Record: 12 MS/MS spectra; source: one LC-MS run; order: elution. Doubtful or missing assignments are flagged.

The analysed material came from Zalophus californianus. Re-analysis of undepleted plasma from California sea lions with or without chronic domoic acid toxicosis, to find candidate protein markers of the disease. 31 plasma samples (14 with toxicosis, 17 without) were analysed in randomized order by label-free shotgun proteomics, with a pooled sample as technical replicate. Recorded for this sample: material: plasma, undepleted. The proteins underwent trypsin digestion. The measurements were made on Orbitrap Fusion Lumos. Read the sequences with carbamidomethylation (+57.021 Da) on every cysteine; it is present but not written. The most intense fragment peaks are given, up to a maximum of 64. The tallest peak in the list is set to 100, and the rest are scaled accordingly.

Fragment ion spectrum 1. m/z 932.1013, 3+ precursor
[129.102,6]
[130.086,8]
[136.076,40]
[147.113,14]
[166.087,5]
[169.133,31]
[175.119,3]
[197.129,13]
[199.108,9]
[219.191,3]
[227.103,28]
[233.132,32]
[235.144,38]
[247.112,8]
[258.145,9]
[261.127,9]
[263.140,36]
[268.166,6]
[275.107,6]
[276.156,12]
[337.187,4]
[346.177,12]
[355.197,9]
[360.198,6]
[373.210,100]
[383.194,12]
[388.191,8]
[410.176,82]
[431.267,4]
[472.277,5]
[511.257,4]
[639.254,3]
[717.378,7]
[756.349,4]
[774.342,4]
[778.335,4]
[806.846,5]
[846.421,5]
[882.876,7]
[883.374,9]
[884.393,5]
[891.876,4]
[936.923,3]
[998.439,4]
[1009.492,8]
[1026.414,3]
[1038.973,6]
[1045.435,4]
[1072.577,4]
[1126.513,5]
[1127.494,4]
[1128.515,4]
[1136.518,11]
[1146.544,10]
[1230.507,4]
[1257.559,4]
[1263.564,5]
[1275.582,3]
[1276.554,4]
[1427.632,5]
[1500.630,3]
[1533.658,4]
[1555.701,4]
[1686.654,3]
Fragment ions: 373.210 is y3; 410.176 is b3; 136.076 is imm(Y); 235.144 is a2; 263.140 is b2; 233.132 is internal M(+15.99)L-CO; 169.133 is internal PV-CO; 227.103 is internal PE; 147.113 is y1; 197.129 is internal PV; 276.156 is y2; 346.177 is b3-CH4SO; 383.194 is internal PVAD; 1136.518 is y20 2+; 1146.544 is y10; 355.197 is y3-H2O; 199.108 is internal PE-CO; 258.145 is y2-H2O; 261.127 is internal M(+15.99)L; 247.112 is internal VM(+15.99); 1009.492 is y9; 130.086 is y1-NH3; 717.378 is y7; 268.166 is internal PVA; 360.198 is internal VM(+15.99)L; 129.102 is y1-H2O; 472.277 is y4; 846.421 is y8; 936.923 is y16-NH3 2+
Leading candidate: YVM(+15.99)LPVADQNNCVQHYEGSTVPEK
Est. probability: 90%
Could also be: none close
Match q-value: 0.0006
Residues the ladder does not order: Y1-V2, P5-Q14, G18-T20

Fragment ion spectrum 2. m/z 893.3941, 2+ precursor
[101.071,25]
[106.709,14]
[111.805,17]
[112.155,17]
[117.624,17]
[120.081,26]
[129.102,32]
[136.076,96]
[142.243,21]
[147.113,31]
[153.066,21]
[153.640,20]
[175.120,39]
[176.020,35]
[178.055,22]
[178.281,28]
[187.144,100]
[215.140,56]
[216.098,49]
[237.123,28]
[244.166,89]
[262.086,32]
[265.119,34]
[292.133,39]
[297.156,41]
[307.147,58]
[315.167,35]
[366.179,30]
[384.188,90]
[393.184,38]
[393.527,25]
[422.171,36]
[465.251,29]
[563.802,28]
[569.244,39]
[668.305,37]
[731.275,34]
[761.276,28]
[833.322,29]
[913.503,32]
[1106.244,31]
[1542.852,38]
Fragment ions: 187.144 is a2; 136.076 is imm(Y); 307.147 is y2; 215.140 is b2; 569.244 is y4; 668.305 is y5; 422.171 is y3; 129.102 is y1-H2O; 147.113 is y1; 120.081 is imm(F); 101.071 is imm(Q)
Leading candidate: TIYTYQNSM(+15.99)VFDCK
Est. probability: 90%
Could also be: none close
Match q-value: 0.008
Residues the ladder does not order: T1-I2, Y3-M9

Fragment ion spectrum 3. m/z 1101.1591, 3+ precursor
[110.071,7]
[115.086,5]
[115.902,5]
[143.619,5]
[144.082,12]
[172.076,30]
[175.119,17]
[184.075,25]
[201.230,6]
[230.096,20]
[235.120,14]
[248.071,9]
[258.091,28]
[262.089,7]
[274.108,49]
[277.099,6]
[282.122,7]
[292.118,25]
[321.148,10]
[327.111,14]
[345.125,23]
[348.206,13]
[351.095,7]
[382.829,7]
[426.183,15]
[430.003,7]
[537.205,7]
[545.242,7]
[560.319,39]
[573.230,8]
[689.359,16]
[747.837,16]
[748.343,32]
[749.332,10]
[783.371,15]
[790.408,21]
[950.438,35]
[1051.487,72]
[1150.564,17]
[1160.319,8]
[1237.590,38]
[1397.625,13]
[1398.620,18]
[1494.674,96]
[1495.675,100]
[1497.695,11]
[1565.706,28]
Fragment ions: no assignments
Leading candidate: none found

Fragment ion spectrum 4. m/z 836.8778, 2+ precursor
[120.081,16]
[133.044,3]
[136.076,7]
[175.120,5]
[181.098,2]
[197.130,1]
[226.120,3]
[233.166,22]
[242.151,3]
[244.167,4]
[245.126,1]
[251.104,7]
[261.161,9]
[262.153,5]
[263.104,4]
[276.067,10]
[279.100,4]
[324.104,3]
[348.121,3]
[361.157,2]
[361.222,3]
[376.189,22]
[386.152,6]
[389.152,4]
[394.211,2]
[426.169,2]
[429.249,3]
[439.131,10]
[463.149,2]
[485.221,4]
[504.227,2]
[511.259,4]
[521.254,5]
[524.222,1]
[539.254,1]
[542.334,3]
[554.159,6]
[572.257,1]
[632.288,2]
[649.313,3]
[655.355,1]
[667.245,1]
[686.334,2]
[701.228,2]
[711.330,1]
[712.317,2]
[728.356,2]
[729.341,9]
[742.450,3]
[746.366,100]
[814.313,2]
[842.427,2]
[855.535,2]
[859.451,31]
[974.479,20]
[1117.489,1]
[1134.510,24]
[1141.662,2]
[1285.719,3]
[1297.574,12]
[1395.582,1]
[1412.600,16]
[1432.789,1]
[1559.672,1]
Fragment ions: 746.366 is y6; 859.451 is y7; 1134.510 is y9; 376.189 is b3; 233.166 is a2; 974.479 is y8; 120.081 is imm(F); 1412.600 is y11; 1297.574 is y10; 439.131 is internal DYC; 276.067 is internal CD; 261.161 is b2; 729.341 is y6-NH3; 136.076 is imm(Y); 251.104 is internal DY-CO; 554.159 is internal DYCD; 386.152 is internal PQC; 262.153 is y2; 521.254 is y4; 175.120 is y1; 263.104 is internal FD; 485.221 is internal PQCV; 389.152 is internal CDI; 279.100 is internal DY; 511.259 is a4; 226.120 is internal PQ; 133.044 is imm(C(cam)); 649.313 is y5; 361.222 is y3; 324.104 is internal YC; 814.313 is b6; 728.356 is y6-H2O; 426.169 is internal FDY; 504.227 is y4-NH3; 632.288 is y5-NH3; 842.427 is y7-NH3; 245.126 is y2-NH3; 1117.489 is y9-NH3; 539.254 is b4; 1395.582 is y11-NH3; 1559.672 is y12; 572.257 is internal PQCVS
Leading candidate: LFDYCDIPQCVSR
Est. probability: 99%
Could also be: none close
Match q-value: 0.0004
Residues the ladder does not order: none

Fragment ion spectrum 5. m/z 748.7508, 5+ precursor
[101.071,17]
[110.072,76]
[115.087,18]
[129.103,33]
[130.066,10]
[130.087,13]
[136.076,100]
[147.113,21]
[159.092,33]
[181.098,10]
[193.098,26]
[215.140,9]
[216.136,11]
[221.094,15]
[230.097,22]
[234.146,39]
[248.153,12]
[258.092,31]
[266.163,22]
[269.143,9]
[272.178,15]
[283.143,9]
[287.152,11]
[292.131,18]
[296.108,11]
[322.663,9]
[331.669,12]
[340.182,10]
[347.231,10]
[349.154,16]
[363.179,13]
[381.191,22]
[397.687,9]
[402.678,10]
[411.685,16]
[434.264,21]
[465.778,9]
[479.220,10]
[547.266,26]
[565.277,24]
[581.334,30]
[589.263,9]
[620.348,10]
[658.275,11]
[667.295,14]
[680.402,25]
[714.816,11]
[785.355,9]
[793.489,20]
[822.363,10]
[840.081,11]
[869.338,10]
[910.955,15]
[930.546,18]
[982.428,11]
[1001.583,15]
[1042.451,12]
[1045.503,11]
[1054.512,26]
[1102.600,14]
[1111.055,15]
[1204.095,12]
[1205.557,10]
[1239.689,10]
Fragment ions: 136.076 is imm(Y); 110.072 is imm(H); 234.146 is y2; 159.092 is imm(W); 129.103 is y1-H2O; 258.092 is internal PC; 581.334 is y5; 1054.512 is y19 2+; 547.266 is b5-H2O; 193.098 is internal YG-CO; 680.402 is y6; 565.277 is b5; 230.097 is internal PC-CO; 381.191 is b3; 266.163 is b2; 147.113 is y1; 434.264 is y4; 793.489 is y7; 292.131 is internal YQ; 930.546 is y8; 101.071 is imm(Q); 411.685 is b7 2+; 349.154 is internal GYQ; 910.955 is y16 2+; 1111.055 is y20 2+; 221.094 is internal YG; 1001.583 is y9; 667.295 is b11 2+; 130.087 is y1-NH3; 363.179 is b3-H2O; 1042.451 is b9; 331.669 is b6 2+; 248.153 is b2-H2O; 1204.095 is y21 2+; 1045.503 is y19-H2O 2+; 216.136 is y2-H2O; 822.363 is b7; 347.231 is y3; 620.348 is y11 2+; 402.678 is b7-H2O 2+; 1239.689 is y11; 465.778 is y8 2+; 283.143 is b5 2+; 322.663 is b6-H2O 2+
Leading candidate: HKDPSPCYGYQWLSAEHEEADHTAHLVFSLSK
Est. probability: 99%
Could also be: none close
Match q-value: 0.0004
Residues the ladder does not order: H1-K2, P4-S5, Y8-G9, Y10-Q11, S14-E16, H17-D21, H22-T23

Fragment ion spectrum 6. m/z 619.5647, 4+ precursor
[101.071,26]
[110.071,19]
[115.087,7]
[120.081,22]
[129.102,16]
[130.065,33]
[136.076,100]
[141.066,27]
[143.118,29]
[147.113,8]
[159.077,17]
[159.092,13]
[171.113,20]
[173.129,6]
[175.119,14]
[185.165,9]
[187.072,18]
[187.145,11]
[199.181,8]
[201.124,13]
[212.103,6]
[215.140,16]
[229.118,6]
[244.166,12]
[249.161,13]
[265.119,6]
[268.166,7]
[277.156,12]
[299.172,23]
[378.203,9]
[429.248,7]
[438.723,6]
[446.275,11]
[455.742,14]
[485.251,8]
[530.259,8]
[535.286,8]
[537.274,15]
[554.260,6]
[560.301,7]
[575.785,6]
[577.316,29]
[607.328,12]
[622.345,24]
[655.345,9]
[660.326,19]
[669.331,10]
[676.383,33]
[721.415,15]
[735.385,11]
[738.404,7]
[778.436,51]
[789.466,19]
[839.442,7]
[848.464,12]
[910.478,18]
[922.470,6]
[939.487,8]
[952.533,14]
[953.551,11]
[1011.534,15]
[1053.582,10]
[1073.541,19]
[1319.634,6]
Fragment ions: 136.076 is imm(Y); 676.383 is y6; 577.316 is y5; 101.071 is imm(Q); 789.466 is y7; 187.072 is b2; 159.077 is a2; 129.102 is y1-H2O; 952.533 is y8; 446.275 is y4; 1053.582 is y9; 378.203 is internal TYL; 147.113 is y1; 429.248 is y4-NH3
Leading candidate: ADPNQERTIAYYTYLVMNKGK
Est. probability: 90%
Could also be: none close
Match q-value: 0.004
Residues the ladder does not order: A1-D2, P3-Y12, N18-G20

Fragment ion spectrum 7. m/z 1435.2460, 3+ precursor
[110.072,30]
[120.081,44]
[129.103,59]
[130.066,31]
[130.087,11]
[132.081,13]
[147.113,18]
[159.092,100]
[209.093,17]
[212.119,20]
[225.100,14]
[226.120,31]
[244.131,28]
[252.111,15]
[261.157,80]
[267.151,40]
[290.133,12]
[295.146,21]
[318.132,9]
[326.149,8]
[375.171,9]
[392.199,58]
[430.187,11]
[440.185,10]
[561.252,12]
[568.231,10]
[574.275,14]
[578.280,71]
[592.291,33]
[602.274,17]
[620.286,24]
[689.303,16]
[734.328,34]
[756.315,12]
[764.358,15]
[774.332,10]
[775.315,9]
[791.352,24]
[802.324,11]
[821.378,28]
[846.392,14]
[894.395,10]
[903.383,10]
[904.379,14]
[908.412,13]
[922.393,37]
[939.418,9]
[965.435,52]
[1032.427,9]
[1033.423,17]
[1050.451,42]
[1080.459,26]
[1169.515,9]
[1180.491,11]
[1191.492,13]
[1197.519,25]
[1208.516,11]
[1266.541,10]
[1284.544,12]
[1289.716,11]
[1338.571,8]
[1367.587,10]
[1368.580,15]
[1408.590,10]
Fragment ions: 159.092 is imm(W); 261.157 is y2; 578.280 is y4; 129.103 is y1-H2O; 392.199 is y3; 965.435 is y8; 120.081 is imm(F); 1050.451 is b9; 267.151 is a2; 922.393 is b8; 734.328 is b6; 592.291 is a5; 110.072 is imm(H); 244.131 is y2-NH3; 821.378 is y6; 1080.459 is y9; 1197.519 is b10; 791.352 is b7; 620.286 is b5; 295.146 is b2; 147.113 is y1; 602.274 is b5-H2O; 1033.423 is b9-NH3; 252.111 is internal HN; 1368.580 is b12-H2O isotope; 764.358 is y5; 225.100 is internal SH; 904.379 is b8-H2O; 1191.492 is y10-NH3; 908.412 is y7; 561.252 is y4-NH3; 1284.544 is b11; 1208.516 is y10; 1180.491 is b10-NH3; 130.087 is y1-NH3; 430.187 is internal GWW; 1266.541 is b11-H2O; 894.395 is a8; 1367.587 is b12-H2O; 1408.590 is y12; 774.332 is b7-NH3; 375.171 is y3-NH3; 326.149 is internal TSH
Leading candidate: FFTSHNGMQFSTWDNDNDKYEGNCAEQDGSGWWMNK
Est. probability: 99%
Could also be: none close
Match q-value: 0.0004
Residues the ladder does not order: T3-H5, T12-C24, A25-E26

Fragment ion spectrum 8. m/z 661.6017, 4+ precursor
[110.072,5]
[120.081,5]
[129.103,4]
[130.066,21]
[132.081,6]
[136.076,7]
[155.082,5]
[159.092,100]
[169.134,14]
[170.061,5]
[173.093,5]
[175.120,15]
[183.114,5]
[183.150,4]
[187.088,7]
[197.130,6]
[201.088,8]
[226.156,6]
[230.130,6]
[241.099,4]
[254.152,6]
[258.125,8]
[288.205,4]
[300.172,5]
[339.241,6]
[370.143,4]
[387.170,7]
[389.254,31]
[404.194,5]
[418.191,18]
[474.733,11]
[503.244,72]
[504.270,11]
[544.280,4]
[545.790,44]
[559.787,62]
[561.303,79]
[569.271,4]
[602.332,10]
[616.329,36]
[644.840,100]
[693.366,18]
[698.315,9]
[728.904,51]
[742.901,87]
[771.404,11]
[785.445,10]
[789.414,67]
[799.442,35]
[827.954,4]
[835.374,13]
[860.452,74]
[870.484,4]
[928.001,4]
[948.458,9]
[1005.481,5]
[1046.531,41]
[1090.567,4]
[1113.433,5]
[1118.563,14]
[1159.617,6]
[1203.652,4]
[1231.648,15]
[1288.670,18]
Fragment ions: 644.840 is b12 2+; 159.092 is imm(W); 742.901 is b14 2+; 561.303 is y5; 860.452 is y8; 503.244 is b9 2+; 789.414 is y7; 559.787 is b10 2+; 1046.531 is y9; 616.329 is b11 2+; 799.442 is b15 2+; 389.254 is y3; 693.366 is b13 2+; 418.191 is b7 2+; 1288.670 is b12; 175.120 is y1; 1231.648 is b11; 169.134 is internal PV-CO; 1118.563 is b10; 835.374 is b7; 474.733 is b8 2+; 771.404 is y7-H2O; 948.458 is b8; 698.315 is b6; 258.125 is internal WA; 201.088 is internal AE; 387.170 is internal WAE; 230.130 is internal WA-CO; 197.130 is internal PV; 254.152 is internal GPV; 1159.617 is y10; 1005.481 is b9; 155.082 is internal GP; 173.093 is internal AE-CO; 300.172 is internal IW; 110.072 is imm(H); 1203.652 is a11; 928.001 is b17 2+; 1090.567 is a10; 569.271 is b5; 544.280 is y5-NH3; 288.205 is y2
Leading candidate: RGPEEEHLGLLGPVIWAEVGDTIR
Est. probability: 99%
Could also be: none close
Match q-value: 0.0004
Residues the ladder does not order: R1-E5, E18-V19, G20-D21

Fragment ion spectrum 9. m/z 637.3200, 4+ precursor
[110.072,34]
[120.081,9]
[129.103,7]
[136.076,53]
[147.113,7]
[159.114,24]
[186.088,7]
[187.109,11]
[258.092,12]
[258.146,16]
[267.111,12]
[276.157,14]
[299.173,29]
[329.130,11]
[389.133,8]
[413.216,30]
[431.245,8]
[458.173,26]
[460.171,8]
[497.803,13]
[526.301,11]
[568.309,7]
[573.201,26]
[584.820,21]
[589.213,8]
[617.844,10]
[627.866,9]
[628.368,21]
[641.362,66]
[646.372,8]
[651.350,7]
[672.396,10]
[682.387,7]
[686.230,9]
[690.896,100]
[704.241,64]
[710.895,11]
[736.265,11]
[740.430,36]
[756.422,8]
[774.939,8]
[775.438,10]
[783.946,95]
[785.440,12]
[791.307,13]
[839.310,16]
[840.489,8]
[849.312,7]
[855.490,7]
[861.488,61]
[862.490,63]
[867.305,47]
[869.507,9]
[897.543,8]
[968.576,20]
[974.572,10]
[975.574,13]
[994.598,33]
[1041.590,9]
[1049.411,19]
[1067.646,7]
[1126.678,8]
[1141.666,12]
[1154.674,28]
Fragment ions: 690.896 is y11 2+; 783.946 is y13 2+; 641.362 is y10 2+; 704.241 is b6; 136.076 is imm(Y); 867.305 is b7; 740.430 is y12 2+; 110.072 is imm(H); 413.216 is y3; 458.173 is internal PCAE; 573.201 is internal PCAED; 159.114 is internal SV-CO; 584.820 is y9 2+; 1049.411 is b9-H2O; 258.146 is y2-H2O; 839.310 is a7; 276.157 is y2; 267.111 is internal HE; 258.092 is internal PC; 526.301 is y4; 329.130 is internal PCA; 736.265 is internal PCAEDY; 187.109 is internal SV; 775.438 is y13-NH3 2+; 686.230 is b6-H2O; 589.213 is b5; 460.171 is b4; 840.489 is y14 2+; 389.133 is b3; 774.939 is y13-H2O 2+; 129.103 is y1-H2O; 147.113 is y1; 682.387 is y11-NH3 2+
Leading candidate: MPCAEDYLSVVLNRLCVLHEK
Est. probability: 98%
Could also be: none close
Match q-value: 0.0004
Residues the ladder does not order: M1-C3, N13-V17
Likely interfering peptide: QGLLPLLESFR [z=2] - 186.088 is b2; 299.173 is b3; 651.350 is y5; 861.488 is y7; 974.572 is y8

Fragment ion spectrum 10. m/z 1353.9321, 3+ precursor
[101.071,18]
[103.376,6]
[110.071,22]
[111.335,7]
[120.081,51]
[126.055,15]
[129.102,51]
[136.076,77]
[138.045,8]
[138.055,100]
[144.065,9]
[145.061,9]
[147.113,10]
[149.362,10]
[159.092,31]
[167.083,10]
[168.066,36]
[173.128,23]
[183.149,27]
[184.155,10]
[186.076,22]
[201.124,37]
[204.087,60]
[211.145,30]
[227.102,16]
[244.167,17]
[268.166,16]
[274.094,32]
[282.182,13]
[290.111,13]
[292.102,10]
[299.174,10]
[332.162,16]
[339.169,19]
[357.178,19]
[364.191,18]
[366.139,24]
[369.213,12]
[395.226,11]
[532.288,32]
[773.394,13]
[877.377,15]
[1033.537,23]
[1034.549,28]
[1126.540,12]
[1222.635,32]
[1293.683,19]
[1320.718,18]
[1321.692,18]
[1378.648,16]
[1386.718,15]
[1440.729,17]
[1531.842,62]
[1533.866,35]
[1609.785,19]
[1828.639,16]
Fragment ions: no assignments
Leading candidate: not identified

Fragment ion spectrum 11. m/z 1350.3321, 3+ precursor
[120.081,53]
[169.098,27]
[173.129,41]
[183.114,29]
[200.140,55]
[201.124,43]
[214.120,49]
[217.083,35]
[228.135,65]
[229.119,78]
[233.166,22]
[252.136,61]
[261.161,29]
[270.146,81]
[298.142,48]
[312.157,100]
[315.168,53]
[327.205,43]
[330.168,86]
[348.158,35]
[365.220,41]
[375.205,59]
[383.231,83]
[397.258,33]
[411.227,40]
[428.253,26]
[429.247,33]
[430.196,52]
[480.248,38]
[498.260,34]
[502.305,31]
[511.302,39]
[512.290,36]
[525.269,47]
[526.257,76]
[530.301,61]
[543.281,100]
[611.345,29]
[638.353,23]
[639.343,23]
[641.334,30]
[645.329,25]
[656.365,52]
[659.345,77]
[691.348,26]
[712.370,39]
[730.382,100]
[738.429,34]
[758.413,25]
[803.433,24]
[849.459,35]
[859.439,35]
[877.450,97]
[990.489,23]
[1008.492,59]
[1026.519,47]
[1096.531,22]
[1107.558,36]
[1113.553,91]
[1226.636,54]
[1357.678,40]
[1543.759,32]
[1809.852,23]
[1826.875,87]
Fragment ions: 312.157 is b3-H2O; 543.281 is b5; 1113.553 is y9; 1826.875 is y15; 330.168 is b3; 383.231 is internal PATL; 270.146 is internal PAT; 229.119 is b2; 659.345 is internal PATLFE; 526.257 is b5-NH3; 228.135 is internal NL; 252.136 is internal PAT-H2O; 530.301 is internal PATLF; 375.205 is internal NLF; 200.140 is internal NL-CO; 1226.636 is y10; 120.081 is imm(F); 315.168 is internal TVN; 656.365 is b6; 430.196 is internal DTVN; 214.120 is internal VN; 525.269 is b5-H2O; 1026.519 is y8; 201.124 is a2; 327.205 is internal VNL; 1357.678 is y11; 411.227 is b4-H2O; 511.302 is y4; 217.083 is internal DT; 849.459 is y7-NH3; 348.158 is internal FEA; 738.429 is y6; 397.258 is y3; 1543.759 is y12; 261.161 is internal LF; 169.098 is internal PA; 428.253 is internal TVNL; 803.433 is b7; 1809.852 is y15-NH3; 639.343 is b6-NH3; 638.353 is b6-H2O; 233.166 is internal LF-CO; 1096.531 is y9-NH3
Leading candidate: IDTVNLFPATLFEAFMVAQNPGEWMLSCQNLNHLK
Est. probability: 90%
Could also be: none close
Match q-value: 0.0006
Residues the ladder does not order: I1-D2, V4-N5, P8-N20, P21-E23, C28-Q29, N30-L31, H33-K35

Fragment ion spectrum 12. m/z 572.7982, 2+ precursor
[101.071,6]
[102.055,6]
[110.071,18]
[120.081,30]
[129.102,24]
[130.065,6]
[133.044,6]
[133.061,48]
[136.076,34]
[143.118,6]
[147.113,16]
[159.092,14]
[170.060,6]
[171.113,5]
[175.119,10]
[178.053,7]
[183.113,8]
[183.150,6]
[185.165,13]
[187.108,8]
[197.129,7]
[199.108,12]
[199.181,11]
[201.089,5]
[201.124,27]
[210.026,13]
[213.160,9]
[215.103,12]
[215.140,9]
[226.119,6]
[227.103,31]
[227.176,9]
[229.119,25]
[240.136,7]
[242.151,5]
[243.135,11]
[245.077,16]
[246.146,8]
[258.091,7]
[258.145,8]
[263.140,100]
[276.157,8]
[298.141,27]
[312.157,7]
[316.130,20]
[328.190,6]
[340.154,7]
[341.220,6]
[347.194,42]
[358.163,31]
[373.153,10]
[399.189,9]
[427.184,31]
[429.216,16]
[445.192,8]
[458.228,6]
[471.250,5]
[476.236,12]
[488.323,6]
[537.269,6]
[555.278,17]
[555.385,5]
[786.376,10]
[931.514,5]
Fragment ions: no assignments
Leading candidate: unidentified